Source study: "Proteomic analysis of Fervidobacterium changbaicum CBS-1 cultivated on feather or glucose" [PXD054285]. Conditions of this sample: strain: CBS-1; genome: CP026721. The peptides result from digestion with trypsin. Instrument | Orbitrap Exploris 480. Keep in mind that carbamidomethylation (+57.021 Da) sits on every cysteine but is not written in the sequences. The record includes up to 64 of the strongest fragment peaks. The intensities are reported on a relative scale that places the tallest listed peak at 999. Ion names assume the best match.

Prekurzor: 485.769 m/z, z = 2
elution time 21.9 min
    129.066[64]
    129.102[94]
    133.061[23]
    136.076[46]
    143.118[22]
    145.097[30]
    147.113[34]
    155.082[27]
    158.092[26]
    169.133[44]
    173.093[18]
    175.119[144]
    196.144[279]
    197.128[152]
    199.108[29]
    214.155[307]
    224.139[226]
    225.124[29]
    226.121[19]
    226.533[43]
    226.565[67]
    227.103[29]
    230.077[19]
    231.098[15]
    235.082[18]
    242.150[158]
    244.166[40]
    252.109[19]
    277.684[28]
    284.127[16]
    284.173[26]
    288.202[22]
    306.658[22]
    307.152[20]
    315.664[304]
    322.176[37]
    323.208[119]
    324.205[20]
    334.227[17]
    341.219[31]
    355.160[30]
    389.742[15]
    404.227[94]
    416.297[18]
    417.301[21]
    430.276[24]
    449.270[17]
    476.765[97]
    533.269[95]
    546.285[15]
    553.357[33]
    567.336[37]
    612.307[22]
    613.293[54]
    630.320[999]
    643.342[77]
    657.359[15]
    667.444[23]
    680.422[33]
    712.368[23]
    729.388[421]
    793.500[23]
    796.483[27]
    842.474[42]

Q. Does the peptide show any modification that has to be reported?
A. No modification to report.

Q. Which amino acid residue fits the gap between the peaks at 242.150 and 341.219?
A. The gap equals 99.069 and corresponds to valine (V), which has a residue mass of 99.068.

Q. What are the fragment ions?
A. y1 +R = 175.119, y3 +QT = 404.227, y4 +E = 533.269, y5 +P = 630.320, y5^2 = 315.664, y6 +V = 729.388, y7 +I = 842.474, b2 +QI = 242.150, b3 +V = 341.219, y1-17 = 158.092, y5-18 = 612.307, y5-17 = 613.293, y5-18^2 = 306.658, y5-17^2 = 307.152, y6-17 = 712.368, b2-18 = 224.139, b2-17 = 225.124, b3-18 = 323.208, a2 = 214.155, precursor-18^2 = 476.765, internal-VP-28 = 169.133, internal-VP = 197.128, internal-PE-28 = 199.108, internal-PE = 227.103, internal-PEQ = 355.160

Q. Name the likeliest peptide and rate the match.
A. QIVPEQTR
Confidence: near certain
Likely interfering peptide: NHTATHLLHAALR (3+, m/z 485.60): b2 = 252.109, y2 = 288.202, y4 = 430.276, y5 = 567.336, y6 = 680.422, y7 = 793.500